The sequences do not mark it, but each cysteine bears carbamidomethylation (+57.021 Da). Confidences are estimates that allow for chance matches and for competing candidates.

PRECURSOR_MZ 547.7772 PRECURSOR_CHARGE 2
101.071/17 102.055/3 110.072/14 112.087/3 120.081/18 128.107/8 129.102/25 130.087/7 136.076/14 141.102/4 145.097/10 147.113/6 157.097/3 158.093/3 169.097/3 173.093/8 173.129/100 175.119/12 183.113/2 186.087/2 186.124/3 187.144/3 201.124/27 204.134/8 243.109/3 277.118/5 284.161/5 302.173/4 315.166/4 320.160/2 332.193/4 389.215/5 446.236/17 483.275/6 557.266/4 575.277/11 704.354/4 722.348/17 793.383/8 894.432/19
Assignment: TVTAFEGGQGK
Confidence in the match: very high
Mods: none; Molecular formula: C47H75N13O17; Calculated mass: 1093.5404 Da; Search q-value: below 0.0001; Protein: PF05899 family protein (L490_0934, A0ABR4RG65); Observed mass: 1093.540 Da
Fragment annotation:
* 173.13 = a2
* 201.12 = b2
* 129.10 = y1-H2O
* 894.43 = y9
* 120.08 = F immonium
* 101.07 = Q immonium
* 722.35 = y7
* 446.24 = y5
* 575.28 = y6
* 145.10 = int(TA-CO)
* 173.09 = int(TA)
* 204.13 = y2
* 793.38 = y8
* 130.09 = y1-NH3
* 147.11 = y1
* 389.22 = y4
* 284.16 = b3-H2O
* 277.12 = int(FE)
* 302.17 = b3
* 557.27 = y6-H2O
* 332.19 = y3
* 315.17 = y3-NH3
* 102.06 = E immonium
* 186.12 = y2-H2O
* 158.09 = int(GQ-CO)
* 243.11 = int(GGQ)
* 183.11 = b2-H2O
* 320.16 = int(TAF)
* 186.09 = int(GQ)

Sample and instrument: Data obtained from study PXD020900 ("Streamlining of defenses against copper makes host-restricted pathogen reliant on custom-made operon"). The sample comes from Bordetella bronchiseptica. Sample details: material: cells; medium: Stainer-Scholte medium. Digestion was done with trypsin. The instrument in this experiment was Q Exactive.